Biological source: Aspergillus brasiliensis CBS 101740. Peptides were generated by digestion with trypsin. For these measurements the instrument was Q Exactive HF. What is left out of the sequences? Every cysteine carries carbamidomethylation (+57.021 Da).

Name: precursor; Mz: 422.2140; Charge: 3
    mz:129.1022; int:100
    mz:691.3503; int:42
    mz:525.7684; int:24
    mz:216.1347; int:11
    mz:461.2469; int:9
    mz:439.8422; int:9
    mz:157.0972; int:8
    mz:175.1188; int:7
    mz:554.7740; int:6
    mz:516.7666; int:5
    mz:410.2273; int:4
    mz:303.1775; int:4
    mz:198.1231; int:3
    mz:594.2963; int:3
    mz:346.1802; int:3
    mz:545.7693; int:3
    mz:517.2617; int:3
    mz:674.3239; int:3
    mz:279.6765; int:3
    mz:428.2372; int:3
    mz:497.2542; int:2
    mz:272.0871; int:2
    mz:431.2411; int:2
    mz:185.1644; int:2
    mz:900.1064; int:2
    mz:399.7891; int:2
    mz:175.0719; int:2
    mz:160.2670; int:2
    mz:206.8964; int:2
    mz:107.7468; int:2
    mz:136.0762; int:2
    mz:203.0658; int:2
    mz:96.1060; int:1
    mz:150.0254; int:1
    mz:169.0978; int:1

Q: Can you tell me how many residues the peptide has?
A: It contains 12 residues.

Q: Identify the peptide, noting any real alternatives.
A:
1) GVDSSKPYQGAR [0.99]

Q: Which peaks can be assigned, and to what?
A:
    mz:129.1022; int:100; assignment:a(2)+
    mz:691.3503; int:42; assignment:y(6)+
    mz:525.7684; int:24; assignment:?
    mz:216.1347; int:11; assignment:internal SK
    mz:461.2469; int:9; assignment:?
    mz:439.8422; int:9; assignment:?
    mz:157.0972; int:8; assignment:b(2)+
    mz:175.1188; int:7; assignment:y(1)+
    mz:554.7740; int:6; assignment:y(10)++
    mz:516.7666; int:5; assignment:?
    mz:410.2273; int:4; assignment:y(7)++
    mz:303.1775; int:4; assignment:y(3)+
    mz:198.1231; int:3; assignment:internal SK-H2O
    mz:594.2963; int:3; assignment:y(5)+
    mz:346.1802; int:3; assignment:y(6)++
    mz:545.7693; int:3; assignment:b(11)++
    mz:517.2617; int:3; assignment:?
    mz:674.3239; int:3; assignment:y(6)-NH3+
    mz:279.6765; int:3; assignment:?
    mz:428.2372; int:3; assignment:?
    mz:497.2542; int:2; assignment:y(9)++
    mz:272.0871; int:2; assignment:?
    mz:431.2411; int:2; assignment:y(4)+
    mz:185.1644; int:2; assignment:?
    mz:900.1064; int:2; assignment:?
    mz:399.7891; int:2; assignment:?
    mz:175.0719; int:2; assignment:internal SS
    mz:160.2670; int:2; assignment:?
    mz:206.8964; int:2; assignment:?
    mz:107.7468; int:2; assignment:?
    mz:136.0762; int:2; assignment:Imm-Y
    mz:203.0658; int:2; assignment:internal DS
    mz:96.1060; int:1; assignment:?
    mz:150.0254; int:1; assignment:?
    mz:169.0978; int:1; assignment:?

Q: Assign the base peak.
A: Ion a(2)+ is the peak at m/z 129.1022: the first 2 residues (GV), charge 1+, minus CO.

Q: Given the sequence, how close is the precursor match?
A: Calc. m/z 422.2142, error -0.5 ppm.

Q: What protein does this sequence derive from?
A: Protein disulfide-isomerase (ASPBRDRAFT_191653, A0A1L9UUR7), residues 106 to 117.